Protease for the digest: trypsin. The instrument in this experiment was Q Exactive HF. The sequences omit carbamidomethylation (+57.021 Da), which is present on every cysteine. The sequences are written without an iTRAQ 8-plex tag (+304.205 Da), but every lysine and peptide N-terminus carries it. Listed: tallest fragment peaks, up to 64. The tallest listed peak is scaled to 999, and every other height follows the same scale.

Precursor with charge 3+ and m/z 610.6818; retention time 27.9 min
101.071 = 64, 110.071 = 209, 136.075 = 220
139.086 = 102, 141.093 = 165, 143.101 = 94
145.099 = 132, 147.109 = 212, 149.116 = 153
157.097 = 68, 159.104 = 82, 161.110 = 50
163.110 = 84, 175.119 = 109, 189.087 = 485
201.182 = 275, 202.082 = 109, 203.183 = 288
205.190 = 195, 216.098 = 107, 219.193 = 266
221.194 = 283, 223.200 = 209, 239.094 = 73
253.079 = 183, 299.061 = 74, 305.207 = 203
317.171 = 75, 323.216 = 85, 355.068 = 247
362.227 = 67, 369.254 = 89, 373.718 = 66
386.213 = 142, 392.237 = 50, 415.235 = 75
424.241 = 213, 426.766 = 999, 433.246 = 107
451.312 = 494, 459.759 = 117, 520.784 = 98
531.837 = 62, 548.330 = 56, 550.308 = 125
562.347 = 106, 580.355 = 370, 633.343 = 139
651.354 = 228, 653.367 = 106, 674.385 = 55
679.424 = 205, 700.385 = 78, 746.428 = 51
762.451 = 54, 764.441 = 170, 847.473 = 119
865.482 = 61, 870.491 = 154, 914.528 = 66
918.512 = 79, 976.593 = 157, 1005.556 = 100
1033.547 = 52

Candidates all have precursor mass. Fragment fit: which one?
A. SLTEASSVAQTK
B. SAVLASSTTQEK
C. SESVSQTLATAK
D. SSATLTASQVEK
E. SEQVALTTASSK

The answer is D.

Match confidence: 99%
Peak assignments: 305.207 = intact tag, 392.237 = b1, 451.312 = y1, 550.308 = b3, 562.347 = y2-18, 580.355 = y2, 633.343 = b4-18, 651.354 = b4, 679.424 = y3, 746.428 = b5-18, 764.441 = b5, 847.473 = b6-18, 865.482 = b6, 918.512 = b7-18